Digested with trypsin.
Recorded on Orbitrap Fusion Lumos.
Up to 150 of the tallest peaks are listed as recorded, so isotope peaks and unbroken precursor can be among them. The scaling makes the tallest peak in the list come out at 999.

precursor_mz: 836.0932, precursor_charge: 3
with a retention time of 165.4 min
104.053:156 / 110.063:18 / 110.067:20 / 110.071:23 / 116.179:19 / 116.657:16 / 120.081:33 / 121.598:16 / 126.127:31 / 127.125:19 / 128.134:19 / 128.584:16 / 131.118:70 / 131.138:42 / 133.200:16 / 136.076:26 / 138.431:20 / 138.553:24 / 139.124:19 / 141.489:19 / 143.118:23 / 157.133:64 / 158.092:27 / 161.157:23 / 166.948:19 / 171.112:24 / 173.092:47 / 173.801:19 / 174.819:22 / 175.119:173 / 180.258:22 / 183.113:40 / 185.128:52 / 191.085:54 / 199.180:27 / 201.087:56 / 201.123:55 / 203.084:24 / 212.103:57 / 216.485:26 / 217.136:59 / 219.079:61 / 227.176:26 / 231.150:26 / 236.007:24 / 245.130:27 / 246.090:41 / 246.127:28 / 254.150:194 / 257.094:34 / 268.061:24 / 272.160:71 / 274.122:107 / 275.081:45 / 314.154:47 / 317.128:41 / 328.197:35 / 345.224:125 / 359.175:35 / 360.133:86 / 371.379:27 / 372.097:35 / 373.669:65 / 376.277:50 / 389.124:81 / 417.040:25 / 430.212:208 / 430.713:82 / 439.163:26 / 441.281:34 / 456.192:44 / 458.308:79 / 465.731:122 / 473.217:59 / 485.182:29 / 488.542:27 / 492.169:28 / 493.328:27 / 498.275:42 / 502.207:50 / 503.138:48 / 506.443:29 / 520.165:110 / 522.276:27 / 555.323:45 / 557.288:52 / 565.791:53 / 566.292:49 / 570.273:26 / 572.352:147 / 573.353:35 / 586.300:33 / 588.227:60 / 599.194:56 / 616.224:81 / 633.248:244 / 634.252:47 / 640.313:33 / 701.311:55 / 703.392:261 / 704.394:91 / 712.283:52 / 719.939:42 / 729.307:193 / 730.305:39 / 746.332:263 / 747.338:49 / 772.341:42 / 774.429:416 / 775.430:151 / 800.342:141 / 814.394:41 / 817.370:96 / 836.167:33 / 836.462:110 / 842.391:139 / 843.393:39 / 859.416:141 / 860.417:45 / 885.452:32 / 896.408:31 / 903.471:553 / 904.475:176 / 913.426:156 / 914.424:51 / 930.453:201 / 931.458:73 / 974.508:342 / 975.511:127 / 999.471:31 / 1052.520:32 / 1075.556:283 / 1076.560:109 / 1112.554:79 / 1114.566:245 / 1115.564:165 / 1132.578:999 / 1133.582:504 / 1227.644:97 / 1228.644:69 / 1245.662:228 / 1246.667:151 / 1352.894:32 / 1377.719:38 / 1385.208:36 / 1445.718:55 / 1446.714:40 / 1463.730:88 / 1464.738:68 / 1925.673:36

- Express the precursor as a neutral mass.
  Take the m/z, subtract 1.00728, multiply what remains by 3, and you get 2505.258 Da.

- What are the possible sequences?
  IC(cam)NNMLLAISMIGTAEAMNLGIR
Confidence: 99%

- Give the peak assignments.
  1132.578 [y11], 903.471 [y8], 1133.582 [y11 13C], 774.429 [y7], 974.508 [y9], 1075.556 [y10], 746.332 [b6], 703.392 [y6], 1114.566 [y11-H2O], 633.248 [b5], 1245.662 [y12], 430.212 [int AMNL], 930.453 [b8], 254.150 [int AIS-H2O], 729.307 [b6-NH3], 904.475 [y8 13C], 175.119 [y1], 1115.564 [y11-H2O 13C], 913.426 [b8-NH3], 104.053 [M immonium], 775.430 [y7 13C], 1246.667 [y12 13C], 572.352 [y5], 859.416 [b7], 842.391 [b7-NH3], 975.511 [y9 13C], 345.224 [y3], 520.165 [int C(cam)NNM], 1076.560 [y10 13C], 274.122 [b2], 1227.644 [y12-H2O], 704.394 [y6 13C], 1463.730 [y14], 360.133 [int NNM], 389.124 [int C(cam)NN], 616.224 [b5-NH3], 458.308 [y4], 1112.554 [b10-H2O], 931.458 [b8 13C], 272.160 [int AIS], 1228.644 [y12-H2O 13C], 1464.738 [y14 13C], 157.133 [int LA-CO], 219.079 [int SM], 473.217 [int NNML], 217.136 [int ML-CO], 201.087 [int AE], 1445.718 [y14-H2O], 201.123 [int IS], 191.085 [int SM-CO], 185.128 [int LA], 914.424 [b8-NH3 13C], 502.207 [b4], 747.338 [b6 13C], 634.252 [b5 13C], 173.092 [int TA], 555.323 [y5-NH3], 275.081 [int C(cam)N], 860.417 [b7 13C], 131.138 [reporter], 317.128 [int AMN], 246.090 [int NM], 1446.714 [y14-H2O 13C], 183.113 [int IS-H2O], 730.305 [b6-NH3 13C], 843.393 [b7-NH3 13C], 573.353 [y5 13C], 328.197 [y3-NH3], 359.175 [int NML], 441.281 [y4-NH3], 885.452 [y8-H2O], 126.127 [reporter], 485.182 [b4-NH3], 246.127 [a2], 199.180 [int LL-CO], 245.130 [int ML], 158.092 [y1-NH3], 227.176 [int LL], 203.084 [int AM], 171.112 [int IG], 143.118 [int IG-CO], 127.125 [reporter], 128.134 [reporter]

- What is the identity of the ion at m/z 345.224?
  What appears at m/z 345.224 is y3, namely the last 3 residues (GIR), charge 1+.

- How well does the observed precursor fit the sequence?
  Using the theoretical m/z of 836.0931, one obtains an error of +0.1 ppm.

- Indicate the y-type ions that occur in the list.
  y1, y3, y4, y5, y6, y7, y8, y9, y10, y11, y12 and y14.

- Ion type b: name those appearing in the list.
  b2, b4, b5, b6, b7 and b8.